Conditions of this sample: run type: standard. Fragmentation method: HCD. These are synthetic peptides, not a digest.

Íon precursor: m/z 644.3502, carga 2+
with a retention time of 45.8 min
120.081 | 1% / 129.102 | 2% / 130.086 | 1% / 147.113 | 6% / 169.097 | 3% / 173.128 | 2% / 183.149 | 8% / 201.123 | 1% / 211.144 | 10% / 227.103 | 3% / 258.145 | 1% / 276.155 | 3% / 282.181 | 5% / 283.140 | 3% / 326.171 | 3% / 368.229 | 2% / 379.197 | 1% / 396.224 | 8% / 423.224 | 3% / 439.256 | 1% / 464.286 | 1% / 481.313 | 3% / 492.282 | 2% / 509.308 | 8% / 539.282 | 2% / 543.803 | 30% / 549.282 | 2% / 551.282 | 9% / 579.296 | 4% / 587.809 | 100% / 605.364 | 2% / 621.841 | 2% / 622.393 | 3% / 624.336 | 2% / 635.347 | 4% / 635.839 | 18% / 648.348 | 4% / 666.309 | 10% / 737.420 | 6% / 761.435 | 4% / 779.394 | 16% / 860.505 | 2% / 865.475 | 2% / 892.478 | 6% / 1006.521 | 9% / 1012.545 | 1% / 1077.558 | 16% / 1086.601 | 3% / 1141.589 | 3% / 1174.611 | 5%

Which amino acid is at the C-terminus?
Lysine [K].

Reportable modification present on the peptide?
No modifications to list.

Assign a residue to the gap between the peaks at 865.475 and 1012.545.
A gap of 147.070 fits phenylalanine (F), residue mass 147.068.

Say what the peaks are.
147.113 → y1 +K
276.155 → y2 +E
423.224 → y3 +F
551.282 → y4 +Q
666.309 → y5 +D
779.394 → y6 +L
892.478 → y7 +L
1006.521 → y8 +N
1077.558 → y9 +A
539.282 → y9 2+
1174.611 → y10 +P
587.809 → y10 2+
211.144 → b2 +LP
282.181 → b3 +A
396.224 → b4 +N
509.308 → b5 +L
622.393 → b6 +L
737.420 → b7 +D
865.475 → b8 +Q
1012.545 → b9 +F
1141.589 → b10 +E
129.102 → y1-H2O
130.086 → y1-NH3
258.145 → y2-H2O
579.296 → y10-NH3 2+
379.197 → b4-NH3
492.282 → b5-NH3
605.364 → b6-NH3
183.149 → a2
368.229 → a4
481.313 → a5
635.347 → precursor-H2O 2+
635.839 → precursor-NH3 2+
169.097 → internal PA
283.140 → internal PAN
624.336 → internal PANLLD
120.081 → imm(F)

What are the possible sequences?
LPANLLDQFEK, probability 99%